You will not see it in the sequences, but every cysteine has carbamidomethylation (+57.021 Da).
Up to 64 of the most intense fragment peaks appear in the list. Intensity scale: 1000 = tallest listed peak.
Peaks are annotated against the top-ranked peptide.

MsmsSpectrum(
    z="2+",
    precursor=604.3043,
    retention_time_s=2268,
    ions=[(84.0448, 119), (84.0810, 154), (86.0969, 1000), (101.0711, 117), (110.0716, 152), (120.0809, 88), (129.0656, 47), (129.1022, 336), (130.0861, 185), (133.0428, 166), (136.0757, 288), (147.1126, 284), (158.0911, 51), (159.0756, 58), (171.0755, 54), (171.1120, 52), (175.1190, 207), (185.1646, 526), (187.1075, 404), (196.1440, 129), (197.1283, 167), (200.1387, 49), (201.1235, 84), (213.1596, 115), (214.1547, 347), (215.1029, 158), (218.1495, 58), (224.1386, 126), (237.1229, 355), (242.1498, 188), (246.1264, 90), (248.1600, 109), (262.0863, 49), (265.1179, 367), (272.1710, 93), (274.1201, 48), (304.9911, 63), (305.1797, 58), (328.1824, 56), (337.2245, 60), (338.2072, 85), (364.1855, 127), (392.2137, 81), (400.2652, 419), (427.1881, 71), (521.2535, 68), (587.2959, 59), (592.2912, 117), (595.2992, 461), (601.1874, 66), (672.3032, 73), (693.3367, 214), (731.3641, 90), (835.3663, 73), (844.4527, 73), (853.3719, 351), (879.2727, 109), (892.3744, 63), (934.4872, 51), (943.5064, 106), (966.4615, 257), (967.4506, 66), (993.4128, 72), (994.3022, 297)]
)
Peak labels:
- 147.11: y1
- 218.15: y2
- 305.18: y3
- 392.21: y4
- 521.25: y5
- 592.29: y6
- 693.34: y7
- 853.37: y8
- 427.19: y8++
- 966.46: y9
- 242.15: b2
- 129.10: y1-H2O
- 130.09: y1-NH3
- 200.14: y2-H2O
- 201.12: y2-NH3
- 835.37: y8-H2O
- 224.14: b2-H2O
- 337.22: b3-H2O
- 338.21: b3-NH3
- 101.07: a1
- 214.15: a2
- 595.30: prec-H2O++
- 159.08: int. SA
- 246.13: int. LC-CO
- 262.09: int. CT
- 274.12: int. LC
- 84.04: immonium E-H2O
- 84.08: immonium K-NH3
- 86.10: immonium L/I
- 133.04: immonium C(cam)
Rank 1: QLLCTAESSAK - near certain
Mods: only the fixed ones; Chemical formula: C49H86N14O19S; Calculated monoisotopic mass: 1206.5914 Da; Error: +2.2 ppm; Explained intensity: 51%; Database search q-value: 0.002; Stretches of unproven order: Q1-L2

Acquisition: Proteins were cut into peptides with trypsin. The measurements used Q Exactive HF-X as the mass spectrometer and HCD for fragmentation.